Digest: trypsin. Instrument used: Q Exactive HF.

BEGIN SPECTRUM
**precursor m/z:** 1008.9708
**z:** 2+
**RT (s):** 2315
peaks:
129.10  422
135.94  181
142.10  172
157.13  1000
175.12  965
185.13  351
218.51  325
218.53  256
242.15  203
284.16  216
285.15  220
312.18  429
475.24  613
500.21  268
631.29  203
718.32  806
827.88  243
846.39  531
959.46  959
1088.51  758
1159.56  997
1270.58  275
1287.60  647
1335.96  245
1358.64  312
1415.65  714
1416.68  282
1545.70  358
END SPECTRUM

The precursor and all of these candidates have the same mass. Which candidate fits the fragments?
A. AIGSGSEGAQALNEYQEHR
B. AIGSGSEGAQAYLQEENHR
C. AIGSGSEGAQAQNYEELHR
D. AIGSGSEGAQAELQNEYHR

D, that is, AIGSGSEGAQAELQNEYHR. Matching b and y ions: 9 for A, 9 for B, 9 for C and 13 for D.

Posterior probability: 0.99
Interpreted peaks: a2 = 157.13 | y1 = 175.12 | b2 = 185.13 | b3 = 242.15 | y2 = 312.18 | y3 = 475.24 | y5 = 718.32 | y6 = 846.39 | y7 = 959.46 | y8 = 1088.51 | y9 = 1159.56 | y10-NH3 = 1270.58 | y10 = 1287.60 | y11 = 1358.64 | y12 = 1415.65